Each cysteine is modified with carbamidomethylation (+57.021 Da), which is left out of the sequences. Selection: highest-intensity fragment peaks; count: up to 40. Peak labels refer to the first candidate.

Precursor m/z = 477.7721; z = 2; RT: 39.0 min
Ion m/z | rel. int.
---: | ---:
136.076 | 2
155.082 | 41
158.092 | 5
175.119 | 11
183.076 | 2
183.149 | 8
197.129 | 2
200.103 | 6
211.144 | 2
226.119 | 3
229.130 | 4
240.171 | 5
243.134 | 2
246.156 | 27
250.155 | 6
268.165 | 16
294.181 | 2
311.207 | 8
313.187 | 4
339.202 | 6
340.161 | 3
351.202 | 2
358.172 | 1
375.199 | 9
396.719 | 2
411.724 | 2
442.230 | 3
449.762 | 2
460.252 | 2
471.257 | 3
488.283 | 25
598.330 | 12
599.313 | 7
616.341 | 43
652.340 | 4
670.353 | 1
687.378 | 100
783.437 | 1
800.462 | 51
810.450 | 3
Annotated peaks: 175.119 [y1 +R], 246.156 [y2 +A], 375.199 [y3 +E], 488.283 [y4 +I], 616.341 [y5 +Q], 687.378 [y6 +A], 800.462 [y7 +L], 155.082 [b2 +GP], 268.165 [b3 +L], 339.202 [b4 +A], 158.092 [y1-NH3], 229.130 [y2-NH3], 358.172 [y3-NH3], 471.257 [y4-NH3], 598.330 [y5-H2O], 599.313 [y5-NH3], 670.353 [y6-NH3], 783.437 [y7-NH3], 250.155 [b3-H2O], 240.171 [a3], 311.207 [a4], 183.149 [PL-CO internal], 200.103 [AQ internal], 211.144 [PL internal], 243.134 [IE internal], 313.187 [LAQ internal], 442.230 [AQIE internal]
Best hit: GPLAQIEAR (99%)
Mods: none
Chemical formula: C41H71N13O13
Calculated mass: 953.5294 Da
Intensity explained: 92%
Cleavages seen: 7 of 8
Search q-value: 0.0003
Measured neutral mass: 953.530 Da

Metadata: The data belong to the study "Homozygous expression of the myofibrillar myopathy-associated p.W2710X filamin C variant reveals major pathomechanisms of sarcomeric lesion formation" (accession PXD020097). The sample derives from Mus musculus. Recorded for this sample: material: soleus muscle fiber sarcoplasm, laser-microdissected; extract: tryptic digest. Digested with trypsin. For these measurements the instrument was Q Exactive.